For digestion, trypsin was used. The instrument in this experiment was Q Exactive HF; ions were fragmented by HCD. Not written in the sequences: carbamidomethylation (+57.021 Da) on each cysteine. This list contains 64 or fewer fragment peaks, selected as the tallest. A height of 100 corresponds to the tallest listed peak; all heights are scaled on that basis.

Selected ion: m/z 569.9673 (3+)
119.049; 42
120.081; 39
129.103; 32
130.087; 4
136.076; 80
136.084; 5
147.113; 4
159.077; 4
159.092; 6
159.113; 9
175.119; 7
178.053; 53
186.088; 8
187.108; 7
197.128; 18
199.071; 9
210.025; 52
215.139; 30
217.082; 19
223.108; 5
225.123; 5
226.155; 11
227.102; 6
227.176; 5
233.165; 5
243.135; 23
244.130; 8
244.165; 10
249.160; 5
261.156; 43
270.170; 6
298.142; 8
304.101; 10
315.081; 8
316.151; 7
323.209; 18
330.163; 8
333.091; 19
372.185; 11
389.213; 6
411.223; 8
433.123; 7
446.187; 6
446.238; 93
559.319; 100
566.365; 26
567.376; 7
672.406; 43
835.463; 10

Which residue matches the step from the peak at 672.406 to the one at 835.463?
gap=163.057; residue=tyrosine (Y); residue mass=163.063

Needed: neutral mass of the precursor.
1706.880 Da, calculated as (m/z − 1.00728) × 3.

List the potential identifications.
{"EIVSELDSYIIGQNK": "secure, 99%"}

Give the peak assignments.
y1-18 129.10; y1-17 130.09; imm Y 136.08; y1 147.11; internal VS-28 159.11; internal GQ 186.09; internal VS 187.11; internal SE-18 199.07; a2 215.14; internal SE 217.08; b2-18 225.12; internal II 227.18; b2 243.14; y2-17 244.13; y2 261.16; internal VSE-18 298.14; internal VSE 316.15; y3-17 372.19; y3 389.21; b4-18 411.22; y4 446.24; y5 559.32; y6 672.41; y7 835.46

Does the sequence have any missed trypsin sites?
No.

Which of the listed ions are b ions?
b2.

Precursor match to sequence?
theoretical_mz=569.9648; error=+4.3 ppm.

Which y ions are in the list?
y1, y2, y3, y4, y5, y6 and y7.